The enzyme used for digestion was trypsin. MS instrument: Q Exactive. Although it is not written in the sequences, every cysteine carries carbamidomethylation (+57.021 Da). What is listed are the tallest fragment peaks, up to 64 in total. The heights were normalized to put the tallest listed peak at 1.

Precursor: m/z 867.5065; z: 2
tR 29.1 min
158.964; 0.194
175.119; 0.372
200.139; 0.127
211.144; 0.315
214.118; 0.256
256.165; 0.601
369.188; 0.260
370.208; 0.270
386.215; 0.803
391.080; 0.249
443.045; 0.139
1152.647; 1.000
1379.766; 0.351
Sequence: VGVVNIGQVLQQIPNR
Estimated confidence: probable, 90%
Formula: C76H132N24O22 | Precursor mass error: +2.1 ppm | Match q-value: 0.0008 | Precursor neutral mass: 1732.998 Da | Order taken from the database: V1-V3, N5-I6, G7-I13, P14-N15
Ions assigned:
y1 175.12
int(IP) 211.14
int(VN) 214.12
b3 256.17
y3-NH3 369.19
int(LQQ) 370.21
y3 386.22
y10 1152.65
y12 1379.77